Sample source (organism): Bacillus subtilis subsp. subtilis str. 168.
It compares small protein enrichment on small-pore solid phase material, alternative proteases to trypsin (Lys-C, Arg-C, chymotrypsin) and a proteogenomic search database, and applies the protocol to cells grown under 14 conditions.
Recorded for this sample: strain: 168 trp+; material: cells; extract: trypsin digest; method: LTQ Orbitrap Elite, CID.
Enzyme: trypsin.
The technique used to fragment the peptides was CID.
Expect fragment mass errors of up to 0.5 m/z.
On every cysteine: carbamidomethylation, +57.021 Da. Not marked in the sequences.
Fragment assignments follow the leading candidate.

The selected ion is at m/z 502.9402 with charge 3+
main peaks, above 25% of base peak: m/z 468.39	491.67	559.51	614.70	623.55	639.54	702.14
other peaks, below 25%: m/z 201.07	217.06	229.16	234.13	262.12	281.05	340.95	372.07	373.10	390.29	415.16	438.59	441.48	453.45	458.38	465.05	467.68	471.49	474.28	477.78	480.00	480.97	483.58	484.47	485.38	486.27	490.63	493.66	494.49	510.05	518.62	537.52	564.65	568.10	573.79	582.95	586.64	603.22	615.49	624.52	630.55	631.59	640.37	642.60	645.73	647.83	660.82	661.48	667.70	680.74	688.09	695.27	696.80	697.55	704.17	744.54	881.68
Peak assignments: 234.13: a2, 262.12: b2, 390.29: b3, 441.48: y7++, 465.05: y11+++, 485.38: y4-NH3, 559.51: y9++, 623.55: y10++, 680.74: b11++, 696.80: y11++, 744.54: y6
Putative IDs:
- NFQVHHLEELLK	very strong, 99%
Mods: none
Monoisotopic mass: 1505.7991 Da
Error: -0.2 ppm
Matched intensity: 22%
Bonds covered: 6 of 11
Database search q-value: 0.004
Organism: Bacillus subtilis
Specificity: one end was not made by the enzyme
Order not fixed by the main ion series: V4-H5, L7-L11